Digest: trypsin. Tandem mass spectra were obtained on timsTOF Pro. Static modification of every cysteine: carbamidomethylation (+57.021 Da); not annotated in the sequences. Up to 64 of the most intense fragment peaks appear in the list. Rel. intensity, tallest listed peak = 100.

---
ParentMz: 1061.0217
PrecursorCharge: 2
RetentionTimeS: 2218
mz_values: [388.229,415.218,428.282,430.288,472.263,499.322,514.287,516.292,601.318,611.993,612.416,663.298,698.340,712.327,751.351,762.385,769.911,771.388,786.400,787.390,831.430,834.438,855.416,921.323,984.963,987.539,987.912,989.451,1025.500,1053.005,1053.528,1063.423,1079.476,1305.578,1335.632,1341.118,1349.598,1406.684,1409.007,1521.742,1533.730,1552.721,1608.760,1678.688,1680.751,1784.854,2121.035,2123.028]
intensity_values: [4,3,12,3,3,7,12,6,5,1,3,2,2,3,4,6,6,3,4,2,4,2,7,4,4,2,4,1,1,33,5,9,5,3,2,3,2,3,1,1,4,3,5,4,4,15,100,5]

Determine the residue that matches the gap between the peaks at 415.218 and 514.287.
The peaks are 99.069 apart, matching valine (V) with residue mass 99.068.

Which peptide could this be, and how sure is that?
SDLVVSNASCTTNCLAPLAK (0.99)

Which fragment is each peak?
415.22 b4, 428.28 y4, 499.32 y5, 514.29 b5, 601.32 b6, 612.42 y6, 698.34 b7-NH3, 786.40 b8, 855.42 b9-H2O, 987.54 y9, 1335.63 y12, 1349.60 b13, 1406.68 y13, 2121.04 parent

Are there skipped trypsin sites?
No missed sites.

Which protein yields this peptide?
Glyceraldehyde-3-phosphate dehydrogenase (BKM63_22140, A0A1J7BLK5), residues 142 to 161 (shared; other genes: 1).

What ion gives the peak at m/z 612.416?
Ion y6 is the peak at m/z 612.416: the last 6 residues (LAPLAK), charge 1+.